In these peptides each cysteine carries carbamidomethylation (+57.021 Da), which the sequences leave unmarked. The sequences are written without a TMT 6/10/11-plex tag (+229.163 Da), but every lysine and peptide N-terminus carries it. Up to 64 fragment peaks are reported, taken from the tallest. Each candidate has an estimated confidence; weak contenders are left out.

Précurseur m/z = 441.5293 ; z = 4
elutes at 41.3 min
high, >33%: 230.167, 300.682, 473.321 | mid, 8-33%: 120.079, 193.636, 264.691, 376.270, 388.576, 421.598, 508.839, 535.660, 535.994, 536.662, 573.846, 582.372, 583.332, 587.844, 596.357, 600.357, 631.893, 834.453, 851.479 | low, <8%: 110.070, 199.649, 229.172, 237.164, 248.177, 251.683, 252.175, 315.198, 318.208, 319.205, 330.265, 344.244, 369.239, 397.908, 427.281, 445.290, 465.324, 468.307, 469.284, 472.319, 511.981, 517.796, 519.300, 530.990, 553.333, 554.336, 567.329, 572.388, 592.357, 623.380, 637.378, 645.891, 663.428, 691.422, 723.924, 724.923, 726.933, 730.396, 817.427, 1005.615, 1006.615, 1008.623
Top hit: RVDFSKVPK, 99%
Theoretical neutral mass: 1762.1074 Da
Precursor mass error: -10.9 ppm
Explained intensity: 62%
Bonds covered: 7 of 8
Protein: Acetyl-CoA acetyltransferase, mitochondrial (Acat1, Q8QZT1)
Residues: 255-263
Observed mass: 1762.088 Da
Explained peaks: 376.270 y1 +K, 473.321 y2 +P, 237.164 y2 2+, 572.388 y3 +V, 465.324 y4 2+ +K, 508.839 y5 2+ +S, 582.372 y6 2+ +F, 193.636 b1 2+ +R, 600.357 b3 +VD, 300.682 b3 2+, 834.453 b5 +FS, 596.357 b6 2+ +K, 397.908 b6 3+, 645.891 b7 2+ +V, 468.307 b2-NH3, 583.332 b3-NH3, 730.396 b4-NH3, 817.427 b5-NH3, 587.844 b6-NH3 2+, 637.378 b7-NH3 2+, 427.281 internal SK-H2O, 445.290 internal SK, 592.357 internal FSK, 691.422 internal FSKV, 120.079 Imm-F, 230.167 cleaved tag

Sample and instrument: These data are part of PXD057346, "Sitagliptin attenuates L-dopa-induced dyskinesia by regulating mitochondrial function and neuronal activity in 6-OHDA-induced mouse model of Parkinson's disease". The biological material was derived from Mus musculus. Sample conditions: run type: fraction series; material: striatum; mixed conditions: vehicle + L-dopa and sitagliptin + L-dopa; fraction: fraction 01. Digest: trypsin. The instrument in this experiment was Orbitrap Exploris 240; ions were fragmented by HCD.